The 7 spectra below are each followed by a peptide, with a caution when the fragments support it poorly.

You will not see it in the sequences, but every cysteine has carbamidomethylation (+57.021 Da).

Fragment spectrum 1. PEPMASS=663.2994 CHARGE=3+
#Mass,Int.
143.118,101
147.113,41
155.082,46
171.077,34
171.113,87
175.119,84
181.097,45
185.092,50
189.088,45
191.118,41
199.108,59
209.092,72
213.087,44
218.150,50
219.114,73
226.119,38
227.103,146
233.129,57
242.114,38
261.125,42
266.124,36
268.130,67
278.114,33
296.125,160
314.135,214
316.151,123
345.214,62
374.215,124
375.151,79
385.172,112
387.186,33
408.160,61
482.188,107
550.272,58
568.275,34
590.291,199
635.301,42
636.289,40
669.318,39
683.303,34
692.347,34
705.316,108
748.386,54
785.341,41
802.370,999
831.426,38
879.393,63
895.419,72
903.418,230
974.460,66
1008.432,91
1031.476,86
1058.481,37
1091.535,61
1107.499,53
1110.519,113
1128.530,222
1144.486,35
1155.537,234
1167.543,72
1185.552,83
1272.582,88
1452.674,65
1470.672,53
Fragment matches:
- 802.370: y7
- 903.418: y8
- 1128.530: y11
- 314.135: b3-18
- 590.291: y5
- 227.103: b2-18
- 374.215: y3
- 1110.519: y11-18
- 385.172: b4-18
- 705.316: y6
- 1272.582: y13
- 171.113: PT-28 internal
- 1031.476: y10
- 175.119: y1
- 1185.552: y12
- 375.151: TSAD internal
- 1167.543: y12-18
- 974.460: y9
- 1452.674: y15-18
- 199.108: PT internal
- 1470.672: y15
- 185.092: DP-28 internal
- 155.082: GP internal
- 181.097: PT-18 internal
- 189.088: TS internal
- 213.087: DP internal
- 226.119: PGA internal
- 242.114: SGP internal
- 171.077: TS-18 internal
Peptide call: [+42.0106]-TTSADPTSGPGATPDTDQAR (prob. 0.99)

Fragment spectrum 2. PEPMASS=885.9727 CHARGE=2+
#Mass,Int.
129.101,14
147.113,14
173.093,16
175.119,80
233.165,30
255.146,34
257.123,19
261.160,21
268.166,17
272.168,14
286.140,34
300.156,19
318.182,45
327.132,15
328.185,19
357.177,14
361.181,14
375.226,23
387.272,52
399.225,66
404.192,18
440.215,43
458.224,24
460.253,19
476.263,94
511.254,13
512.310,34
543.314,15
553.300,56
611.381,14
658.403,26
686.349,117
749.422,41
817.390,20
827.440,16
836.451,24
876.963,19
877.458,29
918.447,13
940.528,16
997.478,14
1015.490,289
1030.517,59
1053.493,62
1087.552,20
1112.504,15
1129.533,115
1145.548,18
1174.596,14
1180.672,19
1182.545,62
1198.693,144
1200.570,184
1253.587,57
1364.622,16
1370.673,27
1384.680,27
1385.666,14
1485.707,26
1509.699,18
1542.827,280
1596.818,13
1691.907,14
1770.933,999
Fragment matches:
- 1770.933: prec
- 1542.827: y14
- 1198.693: y10
- 175.119: y1
- 387.272: y3
- 440.215: b5-18
- 286.140: b3
- 877.458: prec-17^2
- 1384.680: b13
- 658.403: y5
- 458.224: b5
- 876.963: prec-18^2
- 1180.672: y10-18
- 300.156: LAD internal
- 328.185: DLV internal
- 827.440: y7-17
- 940.528: y8-17
- 357.177: DQL internal
- 1596.818: b15
Peptide call: LDGTADQLLADRDLVR (prob. 0.90)

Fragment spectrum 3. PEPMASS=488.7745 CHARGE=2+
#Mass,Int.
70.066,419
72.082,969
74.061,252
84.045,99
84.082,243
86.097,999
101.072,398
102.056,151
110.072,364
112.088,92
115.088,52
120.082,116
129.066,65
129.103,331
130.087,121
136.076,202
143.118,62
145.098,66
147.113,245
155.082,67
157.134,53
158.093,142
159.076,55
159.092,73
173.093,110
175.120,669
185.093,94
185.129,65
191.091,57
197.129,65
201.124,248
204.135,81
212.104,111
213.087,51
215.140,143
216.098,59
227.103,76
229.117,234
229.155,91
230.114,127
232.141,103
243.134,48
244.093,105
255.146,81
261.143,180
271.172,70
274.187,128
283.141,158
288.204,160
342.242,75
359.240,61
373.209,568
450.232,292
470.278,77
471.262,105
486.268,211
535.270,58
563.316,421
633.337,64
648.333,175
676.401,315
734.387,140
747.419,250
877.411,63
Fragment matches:
- 86.097: imm. L/I
- 175.120: y1
- 563.316: y5
- 101.072: a2
- 676.401: y6
- 450.232: y4
- 74.061: imm. T
- 283.141: b4-18
- 158.093: y1-17
- 230.114: b3
- 212.104: b3-18
- 112.088: imm. R-17
- 129.066: b2
Peptide call: GATALLSTSR (prob. 0.99)

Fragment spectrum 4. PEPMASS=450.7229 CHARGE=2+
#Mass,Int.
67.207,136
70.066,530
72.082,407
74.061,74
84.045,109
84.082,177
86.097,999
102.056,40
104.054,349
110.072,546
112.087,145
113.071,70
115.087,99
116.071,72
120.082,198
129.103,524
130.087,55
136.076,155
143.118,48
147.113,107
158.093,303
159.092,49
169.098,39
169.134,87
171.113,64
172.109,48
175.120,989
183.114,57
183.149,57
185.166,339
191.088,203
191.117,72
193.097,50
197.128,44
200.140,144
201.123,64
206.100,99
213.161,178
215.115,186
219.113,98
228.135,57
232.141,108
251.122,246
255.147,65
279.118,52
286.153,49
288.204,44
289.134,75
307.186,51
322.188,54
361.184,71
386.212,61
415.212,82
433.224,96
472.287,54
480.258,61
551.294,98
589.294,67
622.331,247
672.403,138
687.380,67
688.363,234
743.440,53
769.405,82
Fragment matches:
- 175.120: y1
- 104.054: imm. M
- 158.093: y1-17
- 622.331: y6
- 251.122: a2
- 120.082: imm. F
- 136.076: imm. Y
- 112.087: imm. R-17
- 551.294: y5
- 769.405: y7
- 480.258: y4
- 279.118: b2
Peptide call: MFAAYAAR (prob. 0.99)

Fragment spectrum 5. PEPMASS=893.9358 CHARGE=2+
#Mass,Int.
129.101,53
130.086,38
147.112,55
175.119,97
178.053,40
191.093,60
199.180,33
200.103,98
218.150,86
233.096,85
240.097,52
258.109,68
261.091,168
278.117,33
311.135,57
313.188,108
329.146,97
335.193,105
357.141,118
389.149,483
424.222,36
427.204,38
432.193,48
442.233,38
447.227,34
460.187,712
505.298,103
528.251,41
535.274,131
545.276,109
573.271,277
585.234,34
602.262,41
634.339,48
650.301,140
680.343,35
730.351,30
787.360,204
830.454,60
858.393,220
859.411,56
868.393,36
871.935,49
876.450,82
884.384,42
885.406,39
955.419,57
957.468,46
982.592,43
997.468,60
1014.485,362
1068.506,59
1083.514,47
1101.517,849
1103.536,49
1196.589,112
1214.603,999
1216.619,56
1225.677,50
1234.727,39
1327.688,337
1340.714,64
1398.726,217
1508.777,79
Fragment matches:
- 460.187: b5
- 389.149: b4
- 1327.688: y12
- 1398.726: y13
- 175.119: y1
- 432.193: a5
Peptide call: M[+15.9949]PGSATPERGRVGQDGR (prob. 0.45); or other (prob. 0.55)

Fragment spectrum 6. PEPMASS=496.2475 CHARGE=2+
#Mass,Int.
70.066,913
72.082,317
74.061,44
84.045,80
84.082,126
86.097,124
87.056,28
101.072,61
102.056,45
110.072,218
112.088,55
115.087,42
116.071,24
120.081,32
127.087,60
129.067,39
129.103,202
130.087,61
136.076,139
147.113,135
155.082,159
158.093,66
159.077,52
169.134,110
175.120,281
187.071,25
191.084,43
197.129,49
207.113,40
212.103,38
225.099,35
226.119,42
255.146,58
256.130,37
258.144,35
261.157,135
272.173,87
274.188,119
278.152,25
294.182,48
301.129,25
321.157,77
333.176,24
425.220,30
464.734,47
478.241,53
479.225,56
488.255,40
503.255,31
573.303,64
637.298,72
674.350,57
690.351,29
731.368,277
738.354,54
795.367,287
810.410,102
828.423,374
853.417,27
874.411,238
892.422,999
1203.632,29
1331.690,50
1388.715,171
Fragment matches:
- 892.422: y8
- 70.066: imm. P
- 828.423: y8-64
- 72.082: imm. V
- 795.367: y7
- 175.120: y1
- 731.368: y7-64
- 874.411: y8-18
- 155.082: PG internal
- 274.188: y2
- 169.134: a2
- 84.045: imm. E-18
- 637.298: y5
- 158.093: y1-17
- 573.303: y5-64
- 127.087: PG-28 internal
- 674.350: y6-64
- 112.088: imm. R-17
- 738.354: y6
- 159.077: GT internal
- 197.129: b2
- 102.056: imm. E
- 74.061: imm. T
- 256.130: PGT internal
Peptide call: VPGTSM[+15.9949]EVR (prob. 0.99)

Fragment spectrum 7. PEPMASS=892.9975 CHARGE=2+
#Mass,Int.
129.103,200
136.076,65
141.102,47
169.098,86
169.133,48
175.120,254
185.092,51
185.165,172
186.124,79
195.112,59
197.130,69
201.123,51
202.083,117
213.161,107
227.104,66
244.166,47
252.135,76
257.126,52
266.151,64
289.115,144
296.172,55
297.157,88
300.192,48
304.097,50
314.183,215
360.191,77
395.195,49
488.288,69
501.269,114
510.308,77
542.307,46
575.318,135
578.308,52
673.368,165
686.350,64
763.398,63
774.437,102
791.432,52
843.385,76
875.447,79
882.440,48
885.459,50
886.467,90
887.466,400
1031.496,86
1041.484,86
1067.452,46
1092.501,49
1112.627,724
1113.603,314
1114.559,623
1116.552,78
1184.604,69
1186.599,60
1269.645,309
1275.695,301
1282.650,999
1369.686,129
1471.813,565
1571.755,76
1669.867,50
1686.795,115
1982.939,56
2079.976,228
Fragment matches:
- 1112.627: y10
- 1471.813: y13
- 1275.695: y11
- 175.120: y1
- 314.183: b3
- 673.368: b6
- 774.437: y7
- 297.157: b3-17
- 169.098: b2-17
- 186.124: b2
- 510.308: b5
- 360.191: PVY internal
- 136.076: imm. Y
- 296.172: b3-18
- 257.126: GAQ internal
Peptide call: KGQPVYPQIGAQVLMR (prob. 0.90)

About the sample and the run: The analysed material came from Streptomyces rimosus subsp. rimosus. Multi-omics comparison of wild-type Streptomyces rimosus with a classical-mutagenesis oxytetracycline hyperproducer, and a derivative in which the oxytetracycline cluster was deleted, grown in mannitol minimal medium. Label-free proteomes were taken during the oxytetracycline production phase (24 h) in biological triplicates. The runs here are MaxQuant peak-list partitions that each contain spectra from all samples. The proteins underwent trypsin digestion. For these measurements the instrument was Q Exactive HF. Peaks come from MaxQuant's processed lists, in which most multiply charged fragments are given as 1+.